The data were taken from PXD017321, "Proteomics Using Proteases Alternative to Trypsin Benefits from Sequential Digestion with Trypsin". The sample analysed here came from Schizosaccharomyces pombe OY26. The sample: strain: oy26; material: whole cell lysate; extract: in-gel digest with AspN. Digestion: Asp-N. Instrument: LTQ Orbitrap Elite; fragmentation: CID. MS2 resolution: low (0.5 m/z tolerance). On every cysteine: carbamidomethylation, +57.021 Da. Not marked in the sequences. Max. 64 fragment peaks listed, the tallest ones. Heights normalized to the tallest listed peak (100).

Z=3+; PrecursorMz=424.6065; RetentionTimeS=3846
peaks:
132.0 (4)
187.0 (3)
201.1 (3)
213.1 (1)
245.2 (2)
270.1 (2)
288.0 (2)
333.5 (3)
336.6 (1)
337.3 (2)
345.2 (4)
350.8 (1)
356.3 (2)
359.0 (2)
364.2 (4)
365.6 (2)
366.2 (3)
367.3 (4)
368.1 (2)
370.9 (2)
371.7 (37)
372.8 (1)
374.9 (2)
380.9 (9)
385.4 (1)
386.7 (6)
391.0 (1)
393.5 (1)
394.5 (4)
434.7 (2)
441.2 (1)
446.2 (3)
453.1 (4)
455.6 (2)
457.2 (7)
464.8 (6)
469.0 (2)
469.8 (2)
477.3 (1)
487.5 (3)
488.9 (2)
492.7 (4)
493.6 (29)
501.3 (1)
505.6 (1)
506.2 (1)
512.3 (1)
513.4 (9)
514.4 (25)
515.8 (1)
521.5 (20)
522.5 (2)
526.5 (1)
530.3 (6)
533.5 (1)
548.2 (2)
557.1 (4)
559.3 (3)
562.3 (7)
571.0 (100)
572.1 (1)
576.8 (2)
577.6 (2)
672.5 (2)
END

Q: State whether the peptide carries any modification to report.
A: Negative.

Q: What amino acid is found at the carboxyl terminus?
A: Leucine or isoleucine, L/I.

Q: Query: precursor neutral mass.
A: 1270.798 Da, obtained as 3 × (m/z − 1.00728).

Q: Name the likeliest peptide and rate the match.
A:
  DSKSRKLIVIL (confidence 0.99)

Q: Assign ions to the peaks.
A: [(132.0, "y1"), (380.9, "b10³⁺ or y10-NH3³⁺"), (457.2, "y4"), (464.8, "b8²⁺"), (514.4, "b9²⁺"), (571.0, "b10²⁺")]

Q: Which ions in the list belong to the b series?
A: b8, b9 and b10.